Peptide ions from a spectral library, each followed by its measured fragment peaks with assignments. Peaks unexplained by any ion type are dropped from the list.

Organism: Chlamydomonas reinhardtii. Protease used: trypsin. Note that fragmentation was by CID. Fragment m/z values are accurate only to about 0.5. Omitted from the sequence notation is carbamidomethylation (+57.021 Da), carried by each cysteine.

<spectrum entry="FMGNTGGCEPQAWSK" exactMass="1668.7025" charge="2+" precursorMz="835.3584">
<masses>420.31 491.27 696.38 716.36 717.37 807.40 826.54 937.29 1005.53 1062.46 1063.43 1119.53 1120.49 1220.65 1250.46 1391.62 1419.55 1436.54 1437.65</masses>
<heights>27 19 38 89 27 17 48 38 21 33 19 100 34 36 24 26 32 37 20</heights>
<assignment>"y3" "y4" "y13 2+" "y6" "y6 isotope" "b8-H2O" "p-H2O 2+" "b9-NH3" "y8" "y9" "y9 isotope" "y10" "y10 isotope" "y11" "b12" "y13" "b13-NH3" "b13" "b13 isotope"</assignment>
</spectrum>
Probability correct: 0.99

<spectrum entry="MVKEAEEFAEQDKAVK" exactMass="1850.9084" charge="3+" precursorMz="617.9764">
<masses>445.36 488.34 541.62 560.44 583.11 682.97 688.41 747.56 811.65 817.35 853.62 861.12 888.46</masses>
<heights>9 8 40 11 20 16 11 40 100 21 17 22 9</heights>
<assignment>"y4" "b4" "y14 3+" "y5" "y10 2+ or b10 2+" "y12 2+" "y6 or b6" "y13 2+" "y14 2+" "y7 or b7" "b15 2+" "y15 2+" "y8"</assignment>
</spectrum>
Probability correct: 0.99

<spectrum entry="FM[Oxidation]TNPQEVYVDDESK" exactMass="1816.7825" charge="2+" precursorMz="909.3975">
<masses>510.20 593.24 594.19 692.29 855.44 864.48 900.66 945.46 946.43 954.46 955.49 963.40 1083.56 1225.65 1226.61 1308.62 1523.74</masses>
<heights>22 37 15 35 78 23 75 17 24 33 25 33 22 19 17 100 30</heights>
<assignment>"b4" "y5" "y5 isotope" "y6" "y7" "b7" "p-H2O 2+" "b8-H2O" "b8-NH3" "y8" "y8 isotope" "b8" "y9" "b10" "b10 isotope" "y11" "y13"</assignment>
</spectrum>
Probability correct: 0.99

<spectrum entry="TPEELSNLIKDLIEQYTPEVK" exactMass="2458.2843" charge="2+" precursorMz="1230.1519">
<masses>472.24 573.27 736.37 845.19 847.41 864.43 866.51 884.43 993.49 994.44 997.57 1066.49 1106.62 1130.96 1157.39 1179.91 1219.67 1220.76 1317.69 1334.72 1353.71 1354.82 1462.81 1463.81 1466.89 1467.80 1575.86 1576.88 1595.85 1596.95 1688.92 1689.89 1723.92 1725.00 1803.03 1886.96 1888.03 1890.04 1891.01 1970.04 1971.05 1988.05 1989.07</masses>
<heights>61 25 25 19 19 36 16 27 65 29 24 21 28 17 18 19 39 15 15 77 32 23 100 66 50 39 68 59 56 38 29 32 28 18 21 39 54 33 25 18 37 86 86</heights>
<assignment>"y4" "y5" "y6" "y14 2+" "y7-NH3" "y7" "b8-H2O" "b8" "y8" "y8 isotope" "b9" "y18 2+" "y9" "y19 2+" "b20 2+" "y20 2+" "y10" "y10 isotope" "y11-NH3" "y11" "b12" "b12 isotope" "y12" "y12 isotope" "b13" "b13 isotope" "y13" "y13 isotope" "b14" "b14 isotope" "y14" "y14 isotope" "b15" "b15 isotope" "y15" "b16" "b16 isotope" "y16" "y16 isotope" "b17-H2O" "b17-NH3" "b17" "b17 isotope"</assignment>
</spectrum>
Probability correct: 0.99